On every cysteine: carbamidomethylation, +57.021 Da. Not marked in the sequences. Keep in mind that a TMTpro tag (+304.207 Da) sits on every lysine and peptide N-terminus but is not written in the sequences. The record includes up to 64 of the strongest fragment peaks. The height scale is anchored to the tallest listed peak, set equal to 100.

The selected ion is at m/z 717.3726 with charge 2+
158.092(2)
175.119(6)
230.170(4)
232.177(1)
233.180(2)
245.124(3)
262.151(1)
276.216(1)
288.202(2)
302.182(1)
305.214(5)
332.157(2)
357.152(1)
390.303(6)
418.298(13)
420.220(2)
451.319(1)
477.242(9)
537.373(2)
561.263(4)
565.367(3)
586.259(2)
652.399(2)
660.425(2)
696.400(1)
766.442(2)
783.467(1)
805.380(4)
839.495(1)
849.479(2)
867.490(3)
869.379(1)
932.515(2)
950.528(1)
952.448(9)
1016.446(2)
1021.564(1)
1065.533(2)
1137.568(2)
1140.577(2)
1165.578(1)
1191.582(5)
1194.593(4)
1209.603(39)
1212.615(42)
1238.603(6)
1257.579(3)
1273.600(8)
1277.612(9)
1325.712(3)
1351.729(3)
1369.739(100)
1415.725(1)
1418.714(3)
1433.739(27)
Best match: LFSGGTM(+15.99)ASSR (prob. 90%)
PTMs: oxidation on M7; Elemental formula: C54[13C]7H101N15[15N]2O20S; Monoisotopic mass: 1432.7305 Da; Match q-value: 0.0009; Taxon: Python bivittatus; Precursor neutral mass: 1432.731 Da
Marked peaks: {"y1-NH3": 158.092, "y1": 175.119, "y2-NH3": 245.124, "y2": 262.151, "cleaved tag": 305.214, "y3-NH3": 332.157, "a1": 390.303, "b1": 418.298, "y4": 420.220, "a2": 537.373, "b2": 565.367, "b3": 652.399, "b5": 766.442, "y9-CH4SO": 805.380, "a6": 839.495, "b6-H2O": 849.479, "b6": 867.490, "y9": 869.379, "b7-CH4SO": 950.528, "y10-CH4SO": 952.448, "y10": 1016.446, "b8-CH4SO": 1021.564, "prec": 1433.739}

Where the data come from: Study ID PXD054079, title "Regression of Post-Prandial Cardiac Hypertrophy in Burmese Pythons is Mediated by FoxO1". organism=Python bivittatus. Conditions of this sample: material: heart ventricle tissue; mixed: pooled feeding timepoints (TMT multiplex). Digestion protease: trypsin. Acquired on Q Exactive HF-X. Processing: isotope clusters collapsed and converted to charge 1; other peaks left as measured.